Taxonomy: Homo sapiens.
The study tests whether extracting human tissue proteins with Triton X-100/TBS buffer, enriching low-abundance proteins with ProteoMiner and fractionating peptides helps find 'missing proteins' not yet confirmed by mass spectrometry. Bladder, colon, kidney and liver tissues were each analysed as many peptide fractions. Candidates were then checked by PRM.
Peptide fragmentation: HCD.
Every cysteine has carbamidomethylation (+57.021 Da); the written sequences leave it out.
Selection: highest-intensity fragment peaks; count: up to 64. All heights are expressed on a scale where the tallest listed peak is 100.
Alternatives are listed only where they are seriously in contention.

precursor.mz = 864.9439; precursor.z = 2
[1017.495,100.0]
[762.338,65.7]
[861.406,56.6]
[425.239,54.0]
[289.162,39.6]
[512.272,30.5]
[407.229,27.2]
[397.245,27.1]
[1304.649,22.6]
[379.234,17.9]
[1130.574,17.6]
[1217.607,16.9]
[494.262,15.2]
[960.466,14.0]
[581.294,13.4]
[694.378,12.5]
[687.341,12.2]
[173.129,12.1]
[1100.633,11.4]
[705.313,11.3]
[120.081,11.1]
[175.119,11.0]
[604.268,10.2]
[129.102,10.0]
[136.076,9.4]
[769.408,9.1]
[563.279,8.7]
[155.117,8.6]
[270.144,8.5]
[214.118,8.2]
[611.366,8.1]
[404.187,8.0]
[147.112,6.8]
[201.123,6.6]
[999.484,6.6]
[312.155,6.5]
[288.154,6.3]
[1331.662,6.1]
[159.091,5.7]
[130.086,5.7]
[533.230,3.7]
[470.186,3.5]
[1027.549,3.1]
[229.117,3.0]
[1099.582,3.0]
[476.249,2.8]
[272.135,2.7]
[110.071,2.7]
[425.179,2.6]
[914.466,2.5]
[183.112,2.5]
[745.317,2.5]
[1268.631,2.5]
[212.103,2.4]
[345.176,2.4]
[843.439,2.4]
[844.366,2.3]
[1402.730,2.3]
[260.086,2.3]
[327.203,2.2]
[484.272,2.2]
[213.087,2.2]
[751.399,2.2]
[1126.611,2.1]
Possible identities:
* (pyro)-QLSISSIGVVGTAEDNR | very high
Modified residues: cyclisation to pyroglutamate on the N-terminus; Formula: C72H121N21O28; Error: +2.5 ppm; Backbone bonds with an ion: 14 of 16; Neutral mass: 1727.873 Da; Order taken from the database: Q1-S3
Identified fragments: 175.119 is y1 | 289.162 is y2 | 404.187 is y3 | 533.230 is y4 | 604.268 is y5 | 705.313 is y6 | 762.338 is y7 | 861.406 is y8 | 960.466 is y9 | 1017.495 is y10 | 1130.574 is y11 | 1217.607 is y12 | 1304.649 is y13 | 312.155 is b3 | 425.239 is b4 | 512.272 is b5 | 769.408 is b8 | 272.135 is y2-NH3 | 745.317 is y7-NH3 | 999.484 is y10-H2O | 407.229 is b4-H2O | 494.262 is b5-H2O | 581.294 is b6-H2O | 694.378 is b7-H2O | 751.399 is b8-H2O | 397.245 is a4 | 484.272 is a5 | 173.129 is internal LS-CO | 183.112 is internal LS-H2O | 201.123 is internal LS | 270.144 is internal SIS-H2O | 288.154 is internal SIS | 345.176 is internal SSIG